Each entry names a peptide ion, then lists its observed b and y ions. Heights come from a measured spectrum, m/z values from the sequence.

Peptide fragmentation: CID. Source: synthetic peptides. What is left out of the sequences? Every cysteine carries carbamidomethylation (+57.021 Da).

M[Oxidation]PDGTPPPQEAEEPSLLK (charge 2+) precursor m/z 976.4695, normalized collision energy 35
    360.12=0.012 [b3]
    373.28=0.006 [y3]
    417.14=0.015 [b4]
    460.31=0.006 [y4]
    508.27=0.002 [y9(2+)]
    518.19=0.215 [b5]
    557.37=0.097 [y5]
    572.30=0.004 [y10(2+)]
    615.24=0.009 [b6]
    669.35=0.024 [y12(2+)]
    686.41=0.041 [y6]
    712.30=0.006 [b7]
    717.88=0.421 [y13(2+)]
    768.40=0.012 [y14(2+)]
    796.91=0.048 [y15(2+)]
    809.35=0.003 [b8]
    815.45=0.024 [y7]
    854.43=0.022 [y16(2+)]
    886.49=0.043 [y8]
    902.95=0.014 [y17(2+)]
    937.41=0.010 [b9]
    1015.53=0.019 [y9]
    1066.45=0.019 [b10]
    1137.49=0.012 [b11]
    1143.59=0.010 [y10]
    1240.64=0.033 [y11]
    1266.53=0.020 [b12]
    1337.69=0.109 [y12]
    1395.57=0.083 [b13]
    1434.75=1.000 [y13]
    1535.80=0.019 [y14]
    1579.66=0.006 [b15]
    1592.82=0.058 [y15]
    1692.74=0.007 [b16]
    1707.84=0.007 [y16]
    1804.90=0.001 [y17]
    1805.83=0.015 [b17]

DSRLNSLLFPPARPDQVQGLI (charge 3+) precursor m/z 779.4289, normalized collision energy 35
    245.19=0.004 [y2]
    302.21=0.011 [y3]
    430.27=0.023 [y4]
    450.25=0.011 [b8(2+)]
    472.25=0.003 [b4]
    513.29=0.004 [y9(2+)]
    523.79=0.072 [b9(2+)]
    529.33=0.010 [y5]
    572.31=0.029 [b10(2+)]
    586.29=0.004 [b5]
    597.34=0.011 [y11(2+)]
    620.84=0.004 [b11(2+)]
    645.86=0.168 [y12(2+)]
    656.36=0.041 [b12(2+)]
    657.39=0.016 [y6]
    673.33=0.013 [b6]
    719.40=0.074 [y13(2+)]
    734.41=0.098 [b13(2+)]
    782.93=0.001 [b14(2+)]
    786.41=0.007 [b7]
    832.48=0.001 [y15(2+)]
    840.45=0.023 [b15(2+)]
    869.47=0.030 [y8]
    876.00=0.007 [y16(2+)]
    899.49=0.055 [b8]
    904.48=0.068 [b16(2+)]
    933.02=0.003 [y17(2+)]
    954.01=0.240 [b17(2+)]
    989.56=0.020 [y18(2+)]
    1018.04=0.309 [b18(2+)]
    1025.57=0.024 [y9]
    1046.55=1.000 [b19(2+)]
    1046.56=1.000 [b9]
    1067.61=0.001 [y19(2+)]
    1096.61=0.010 [y10]
    1103.09=0.163 [b20(2+)]
    1143.62=0.001 [b10]
    1193.66=0.013 [y11]
    1290.72=0.039 [y12]
    1311.71=0.002 [b12]
    1437.78=0.001 [y13]

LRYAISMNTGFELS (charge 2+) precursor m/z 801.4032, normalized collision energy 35
    270.19=0.022 [b2]
    348.18=0.043 [y3]
    418.23=0.010 [b7(2+)]
    433.26=0.029 [b3]
    475.25=0.021 [b8(2+)]
    495.24=0.036 [y4]
    504.29=0.086 [b4]
    552.27=0.038 [y5]
    554.28=0.023 [b10(2+)]
    617.38=0.625 [b5]
    627.82=0.142 [b11(2+)]
    653.31=0.165 [y6]
    692.34=1.000 [b12(2+)]
    704.41=0.160 [b6]
    744.86=0.057 [y13(2+)]
    748.88=0.665 [b13(2+)]
    767.36=0.176 [y7]
    835.45=0.248 [b7]
    898.40=0.068 [y8]
    949.49=0.188 [b8]
    985.43=0.348 [y9]
    1050.54=0.187 [b9]
    1098.51=0.060 [y10]
    1107.56=0.098 [b10]
    1169.55=0.027 [y11]
    1254.63=0.229 [b11]
    1332.61=0.053 [y12]
    1383.67=0.248 [b12]
    1488.72=0.001 [y13]

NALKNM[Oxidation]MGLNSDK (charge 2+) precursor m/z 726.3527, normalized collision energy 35
    262.14=0.036 [y2]
    299.17=0.258 [b3]
    317.16=0.019 [y6(2+)]
    349.17=0.102 [y3]
    382.68=0.026 [y7(2+)]
    410.20=0.043 [b7(2+)]
    427.27=0.151 [b4]
    456.20=0.057 [y8(2+)]
    463.21=0.153 [y4]
    495.25=0.035 [b9(2+)]
    513.22=0.029 [y9(2+)]
    541.31=0.113 [b5]
    552.27=0.059 [b10(2+)]
    576.30=0.082 [y5]
    577.27=0.288 [y10(2+)]
    633.32=0.823 [y6]
    633.81=0.823 [y11(2+)]
    653.30=0.121 [b12(2+)]
    669.33=0.348 [y12(2+)]
    688.34=0.113 [b6]
    764.36=0.125 [y7]
    819.39=0.103 [b7]
    876.41=0.040 [b8]
    911.40=0.239 [y8]
    989.49=0.150 [b9]
    1025.44=1.000 [y9]
    1103.53=0.065 [b10]
    1153.53=0.360 [y10]
    1190.57=0.069 [b11]
    1266.62=0.067 [y11]
    1305.59=0.221 [b12]
    1337.66=0.009 [y12]

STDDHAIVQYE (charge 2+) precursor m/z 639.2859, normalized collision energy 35
    189.09=0.010 [b2]
    278.60=0.014 [b5(2+)]
    304.11=0.027 [b3]
    311.12=0.665 [y2]
    314.12=0.006 [b6(2+)]
    370.66=0.007 [b7(2+)]
    419.14=0.038 [b4]
    420.20=0.022 [b8(2+)]
    430.22=0.008 [y7(2+)]
    439.18=0.415 [y3]
    484.23=0.067 [b9(2+)]
    487.73=0.009 [y8(2+)]
    538.25=0.406 [y4]
    545.25=0.063 [y9(2+)]
    565.76=0.575 [b10(2+)]
    627.24=0.067 [b6]
    651.33=0.015 [y5]
    722.37=0.104 [y6]
    740.32=0.543 [b7]
    839.39=0.582 [b8]
    859.43=0.035 [y7]
    967.45=1.000 [b9]
    974.46=0.067 [y8]
    1089.48=0.071 [y9]
    1130.51=0.190 [b10]
    1190.53=0.001 [y10]